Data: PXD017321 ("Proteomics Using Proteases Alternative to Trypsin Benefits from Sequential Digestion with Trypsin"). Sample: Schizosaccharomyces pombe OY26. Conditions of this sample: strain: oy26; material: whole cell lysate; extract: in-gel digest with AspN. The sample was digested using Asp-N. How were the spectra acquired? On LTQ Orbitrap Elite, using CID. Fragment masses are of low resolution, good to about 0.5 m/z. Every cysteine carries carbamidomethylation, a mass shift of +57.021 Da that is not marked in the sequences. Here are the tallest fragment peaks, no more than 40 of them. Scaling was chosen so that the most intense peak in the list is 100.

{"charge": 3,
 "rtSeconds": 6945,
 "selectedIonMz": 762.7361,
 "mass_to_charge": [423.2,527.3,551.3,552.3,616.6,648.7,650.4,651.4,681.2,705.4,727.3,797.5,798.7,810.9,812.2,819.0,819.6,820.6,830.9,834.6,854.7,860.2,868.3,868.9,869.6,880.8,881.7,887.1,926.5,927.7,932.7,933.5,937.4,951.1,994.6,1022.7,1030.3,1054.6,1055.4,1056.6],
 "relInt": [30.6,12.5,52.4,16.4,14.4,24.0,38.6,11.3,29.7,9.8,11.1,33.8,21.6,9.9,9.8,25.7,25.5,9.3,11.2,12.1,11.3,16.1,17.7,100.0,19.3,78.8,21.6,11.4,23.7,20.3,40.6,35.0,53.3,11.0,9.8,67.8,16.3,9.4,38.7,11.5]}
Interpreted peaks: y3 +PFC (423.2) | y4 +K (551.3) | y5 +V (650.4) | y6 +F (797.5) | y7 +E (926.5) | y8 +E (1055.4) | y15++ (880.8) | y16++ +L (937.4) | b5 (527.3) | b12++ (616.6) | b13++ +E (681.2) | b15++ +EF (819.0) | b16++ +V (868.9) | b17++ +K (932.7) | b19++ +PF (1054.6) | y4 M+1 (552.3) | y5 M+1 (651.4) | y8 M+1 (1056.6)
Rank 1: DQGLLPRGPIALEEFVKPFC [90%]
PTMs: only the fixed ones
Chemical formula: C105H164N26O29S
Calculated mass: 2285.1878 Da
Precursor mass error: -0.6 ppm
Backbone bonds with an ion: 9 of 19
Protein match: Uncharacterized TLC domain-containing protein C17A2.02c (SPAC17A2.02c, O13752)
Protein's organism: Schizosaccharomyces pombe
Residues whose order the peaks leave open: D1-L4, P6-L12, P18-F19